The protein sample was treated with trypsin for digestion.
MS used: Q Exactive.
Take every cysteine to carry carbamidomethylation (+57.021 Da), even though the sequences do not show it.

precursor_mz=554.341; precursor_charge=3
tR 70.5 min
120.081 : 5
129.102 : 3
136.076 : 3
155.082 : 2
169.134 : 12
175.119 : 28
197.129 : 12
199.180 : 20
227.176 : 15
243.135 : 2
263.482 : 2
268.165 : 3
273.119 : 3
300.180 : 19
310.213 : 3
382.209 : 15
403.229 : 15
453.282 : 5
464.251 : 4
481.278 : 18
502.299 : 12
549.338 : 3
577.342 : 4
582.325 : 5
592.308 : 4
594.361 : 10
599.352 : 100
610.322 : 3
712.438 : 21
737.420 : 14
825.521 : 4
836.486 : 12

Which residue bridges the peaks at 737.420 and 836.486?
A difference of 99.066 is observed; it matches valine (V), residue mass 99.068.

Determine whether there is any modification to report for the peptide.
No, none.

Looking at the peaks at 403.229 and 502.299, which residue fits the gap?
For a gap of 99.070, the match is valine (V), with residue mass 99.068.

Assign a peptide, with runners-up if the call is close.
ILEPGLNVLIPVLDR (0.99)

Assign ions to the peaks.
int. PG 155.082; int. PV-CO 169.134; y1 175.119; int. PV 197.129; a2 199.180; b2 227.176; int. LE 243.135; int. PGL 268.165; y2-NH3 273.119; y5 2+ 300.180; int. IPV 310.213; int. PGLN 382.209; y3 403.229; int. PGLNV 481.278; y4 502.299; y5-NH3 582.325; int. PGLNVL 594.361; y5 599.352; y6 712.438; b7 737.420; y7 825.521; b8 836.486